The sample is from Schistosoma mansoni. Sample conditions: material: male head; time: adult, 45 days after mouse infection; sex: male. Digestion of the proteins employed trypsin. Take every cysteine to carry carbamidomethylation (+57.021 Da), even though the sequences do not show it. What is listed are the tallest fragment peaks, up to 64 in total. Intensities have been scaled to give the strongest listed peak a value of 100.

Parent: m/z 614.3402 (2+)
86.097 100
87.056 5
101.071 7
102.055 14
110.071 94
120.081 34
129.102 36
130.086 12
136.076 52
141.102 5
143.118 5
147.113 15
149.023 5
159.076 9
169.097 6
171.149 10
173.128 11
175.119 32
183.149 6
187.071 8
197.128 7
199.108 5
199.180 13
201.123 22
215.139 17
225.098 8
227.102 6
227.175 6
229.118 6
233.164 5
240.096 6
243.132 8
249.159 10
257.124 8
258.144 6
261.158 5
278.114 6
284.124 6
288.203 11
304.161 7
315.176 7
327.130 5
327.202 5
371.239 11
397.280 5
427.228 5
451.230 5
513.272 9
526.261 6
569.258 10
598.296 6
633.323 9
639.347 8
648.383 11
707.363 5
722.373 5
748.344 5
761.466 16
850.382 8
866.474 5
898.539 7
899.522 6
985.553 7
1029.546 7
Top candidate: ELSHLNVFLR (90%)
Elemental formula: C56H90N16O15
Explained intensity: 50%
From protein: Vta1 domain-containing protein (G4VTT5)
Measured neutral mass: 1226.666 Da
Peak annotations:
imm. L/I	86.097
imm. H	110.071
imm. F	120.081
y1	175.119
internal LS	201.123
a2	215.139
y6	761.466
a1	102.055
y2	288.203
y5	648.383
internal LS-CO	173.128
internal SH	225.098
b2	243.132
y8	985.553
internal LNV	327.202
internal FL-CO	233.164
internal FL	261.158
imm. N	87.056
Further peaks fit a co-eluting peptide: HFLEAHDLEDISEER (3+, m/z 613.95): y2 304.161, b5 598.296, y5 633.323, y6 748.344, b7 850.382